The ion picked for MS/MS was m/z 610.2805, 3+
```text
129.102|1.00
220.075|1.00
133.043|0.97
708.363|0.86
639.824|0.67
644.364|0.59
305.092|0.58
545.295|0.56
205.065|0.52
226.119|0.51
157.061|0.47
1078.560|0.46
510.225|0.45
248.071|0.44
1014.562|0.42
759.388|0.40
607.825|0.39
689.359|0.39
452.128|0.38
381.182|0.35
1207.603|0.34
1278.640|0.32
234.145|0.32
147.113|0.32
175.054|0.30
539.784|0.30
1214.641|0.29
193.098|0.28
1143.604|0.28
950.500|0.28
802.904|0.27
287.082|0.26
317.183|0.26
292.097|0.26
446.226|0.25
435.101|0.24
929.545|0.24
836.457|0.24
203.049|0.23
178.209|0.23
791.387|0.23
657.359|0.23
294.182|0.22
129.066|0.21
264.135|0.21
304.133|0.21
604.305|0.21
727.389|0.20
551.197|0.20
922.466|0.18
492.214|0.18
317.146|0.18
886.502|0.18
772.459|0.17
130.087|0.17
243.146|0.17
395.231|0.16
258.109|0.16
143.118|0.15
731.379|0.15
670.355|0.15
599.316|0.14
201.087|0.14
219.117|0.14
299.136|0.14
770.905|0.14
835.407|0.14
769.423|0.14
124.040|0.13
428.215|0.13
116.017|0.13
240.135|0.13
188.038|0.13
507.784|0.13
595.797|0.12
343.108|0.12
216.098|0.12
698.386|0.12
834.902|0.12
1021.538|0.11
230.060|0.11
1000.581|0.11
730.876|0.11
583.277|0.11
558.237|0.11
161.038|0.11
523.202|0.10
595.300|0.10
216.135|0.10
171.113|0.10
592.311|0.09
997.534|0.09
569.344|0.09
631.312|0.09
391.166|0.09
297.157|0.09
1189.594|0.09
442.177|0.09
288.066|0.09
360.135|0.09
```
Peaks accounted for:
- 129.10: y1-H2O
- 220.08: a2
- 133.04: a1
- 708.36: y6
- 639.82: y12++
- 644.36: y6-CH4SO
- 305.09: b3
- 545.30: y5-CH4SO
- 205.07: int GM(+15.99)
- 1078.56: y10
- 510.23: y4
- 248.07: b2
- 1014.56: y10-CH4SO
- 759.39: y15-CH4SO++
- 607.83: y12-CH4SO++
- 689.36: y13++
- 452.13: b4
- 381.18: y3
- 1207.60: y11
- 1278.64: y12
- 234.15: y2
- 147.11: y1
- 539.78: y10++
- 1214.64: y12-CH4SO
- 1143.60: y11-CH4SO
- 950.50: y8
- 802.90: y16-CH4SO++
- 287.08: b3-H2O
- 317.18: y3-CH4SO
- 292.10: int SGM(+15.99)
- 446.23: y4-CH4SO
- 836.46: y7
- 791.39: y15++
- 657.36: y13-CH4SO++
- 129.07: int GA
- 304.13: int GM(+15.99)V
- 604.31: y11++
- 551.20: b5
- 492.21: y4-H2O
- 886.50: y8-CH4SO
- 772.46: y7-CH4SO
- 130.09: y1-NH3
- 243.15: int NK
- 258.11: int AEG
- 143.12: int VA-CO
- 201.09: int AE
- 835.41: y16++ M+1
- 507.78: y10-CH4SO++
- 595.80: y11-NH3++
- 834.90: y16++
- 1021.54: y9
- 230.06: b2-H2O
- 558.24: b6-CH4SO
- 523.20: a5
- 595.30: y11-H2O++
- 216.14: y2-H2O
- 171.11: int VA
- 631.31: y12-NH3++
- 391.17: int SGM(+15.99)V
- 1189.59: y11-H2O
Peptide candidates: {"C(+57.02)SGM(+15.99)VAEGANKVVEM(+15.99)SK": "99%"}
Mods: carbamidomethylation on C1, oxidation on M4 and oxidation on M15
Calculated monoisotopic mass: 1827.8165 Da
Precursor mass error: +1.7 ppm
Explained intensity: 73%

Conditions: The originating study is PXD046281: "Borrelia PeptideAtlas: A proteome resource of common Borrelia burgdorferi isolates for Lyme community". Taxon: Borreliella burgdorferi. Sample conditions: run type: fraction series; strain: B31-5A4; extract: total proteome, high pH reversed-phase fractionation; fraction: fraction 1.